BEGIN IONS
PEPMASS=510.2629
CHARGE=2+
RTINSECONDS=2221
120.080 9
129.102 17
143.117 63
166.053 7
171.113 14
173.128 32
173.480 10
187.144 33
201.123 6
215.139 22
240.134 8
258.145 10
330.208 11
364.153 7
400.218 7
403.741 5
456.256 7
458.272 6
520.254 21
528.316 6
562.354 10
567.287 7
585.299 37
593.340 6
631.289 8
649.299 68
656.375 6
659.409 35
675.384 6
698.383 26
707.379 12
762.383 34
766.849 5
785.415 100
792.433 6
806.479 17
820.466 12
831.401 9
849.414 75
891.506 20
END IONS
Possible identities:
#1 GLSLERPTM[+15.9949]: 95%
Modified residues: oxidation on M9
Formula: C42H74N12O15S
Error: -0.5 ppm
Intensity explained: 67%
Cleavages seen: 6 of 8
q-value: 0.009
Source protein: Phenylalanine--tRNA ligase alpha subunit (FARSA, Q9Y285)
Protein positions: 458-466
Observed mass: 1018.511 Da
Order not fixed by the main ion series: G1-L2, P7-T8
Ions assigned: 143.117 a2, 166.053 y1, 171.113 b2, 173.128 internal LS-CO, 201.123 internal LS, 240.134 b3-H2O, 258.145 b3, 364.153 y3, 456.256 y4-CH4SO, 520.254 y4, 585.299 y5-CH4SO, 631.289 y5-H2O, 649.299 y5, 656.375 b6, 698.383 y6-CH4SO, 762.383 y6, 785.415 y7-CH4SO, 831.401 y7-H2O, 849.414 y7

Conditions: Derived from Homo sapiens. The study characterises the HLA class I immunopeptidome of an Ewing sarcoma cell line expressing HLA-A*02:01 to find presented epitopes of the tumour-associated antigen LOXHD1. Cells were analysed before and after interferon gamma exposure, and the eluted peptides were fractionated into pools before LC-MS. Sample conditions: run type: fraction series; strain: SK-N-MC expressing HLA-A*02:01; material: cells; health: Ewing sarcoma; treatment: untreated; extract: HLA class I peptides (bb7.2 immunoprecipitation); fraction: 8. Digestion protocol: none (no protease). The instrument was Orbitrap Fusion.